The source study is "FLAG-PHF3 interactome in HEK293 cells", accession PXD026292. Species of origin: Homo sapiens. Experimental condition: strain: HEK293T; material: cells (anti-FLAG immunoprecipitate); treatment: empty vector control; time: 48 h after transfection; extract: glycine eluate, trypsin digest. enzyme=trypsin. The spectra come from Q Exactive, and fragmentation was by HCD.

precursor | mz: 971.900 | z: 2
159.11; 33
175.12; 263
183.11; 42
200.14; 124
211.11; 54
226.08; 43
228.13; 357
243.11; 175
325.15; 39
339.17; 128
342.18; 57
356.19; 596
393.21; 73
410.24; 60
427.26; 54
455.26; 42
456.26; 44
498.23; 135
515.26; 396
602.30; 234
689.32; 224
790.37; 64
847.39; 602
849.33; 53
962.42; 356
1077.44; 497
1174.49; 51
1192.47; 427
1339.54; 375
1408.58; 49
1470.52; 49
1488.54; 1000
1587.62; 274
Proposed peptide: LNQVC[+45.9877]FDDDGTSSPQDR (confidence 0.99)
Formula: C77H119N23O32S2
Calculated monoisotopic mass: 1941.7833 Da
Organism: Homo sapiens
Neutral mass: 1941.785 Da
Fragment assignments:
y1 +R 175.12
y4 +PQD 515.26
y5 +S 602.30
y6 +S 689.32
y7 +T 790.37
y8 +G 847.39
y9 +D 962.42
y10 +D 1077.44
y11 +D 1192.47
y12 +F 1339.54
y13 +C[+45.9877] 1488.54
y14 +V 1587.62
b2 +LN 228.13
b3 +Q 356.19
b4 +V 455.26
y4-NH3 498.23
y13-H2O 1470.52
b2-NH3 211.11
b3-NH3 339.17
b7-NH3 849.33
a2 200.14
a4 427.26
int. NQ 243.11
int. NQV 342.18